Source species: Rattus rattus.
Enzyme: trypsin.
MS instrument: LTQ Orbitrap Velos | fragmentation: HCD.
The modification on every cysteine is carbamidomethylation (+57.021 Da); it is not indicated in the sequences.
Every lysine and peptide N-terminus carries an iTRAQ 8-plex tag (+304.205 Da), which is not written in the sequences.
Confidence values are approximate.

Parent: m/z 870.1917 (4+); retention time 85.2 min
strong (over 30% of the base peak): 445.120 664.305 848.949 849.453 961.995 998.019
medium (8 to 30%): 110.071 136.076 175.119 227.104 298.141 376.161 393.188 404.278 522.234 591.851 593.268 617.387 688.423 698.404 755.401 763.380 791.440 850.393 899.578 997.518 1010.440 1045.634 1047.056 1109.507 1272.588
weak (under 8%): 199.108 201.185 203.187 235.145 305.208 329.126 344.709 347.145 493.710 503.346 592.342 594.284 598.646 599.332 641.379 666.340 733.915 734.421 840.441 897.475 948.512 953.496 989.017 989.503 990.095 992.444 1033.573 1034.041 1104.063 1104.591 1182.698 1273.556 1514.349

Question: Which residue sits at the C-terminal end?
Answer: The residue is arginine (R).

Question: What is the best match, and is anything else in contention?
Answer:
- VVNAPIFHVNADDPEAVIYVCSVAAEW(+31.99)R, probability 90%

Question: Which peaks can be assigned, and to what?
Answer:
110.071,immonium H
136.076,immonium Y
175.119,y1
199.108,int. PE-CO
227.104,int. PE
298.141,int. PEA
305.208,cleaved tag
329.126,int. VCS-H2O
347.145,int. VCS
376.161,y2-NH3
393.188,y2
404.278,b1
503.346,b2
522.234,y3
591.851,b8²⁺
593.268,y4
617.387,b3
641.379,b9²⁺
664.305,y5
688.423,b4
698.404,b10²⁺
733.915,b11²⁺
734.421,b11²⁺ iso1
763.380,y6
791.440,b12²⁺
840.441,b13-NH3²⁺
848.949,b13²⁺
849.453,b13²⁺ iso1
850.393,y7
897.475,b14²⁺
953.496,b15-NH3²⁺
961.995,b15²⁺
989.017,b16-NH3²⁺
989.503,b16-NH3²⁺ iso1
997.518,b16²⁺
998.019,b16²⁺ iso1
1010.440,y8
1045.634,b7
1047.056,b17²⁺
1109.507,y9
1182.698,b8
1272.588,y10

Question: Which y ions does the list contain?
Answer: y1, y2, y3, y4, y5, y6, y7, y8, y9 and y10.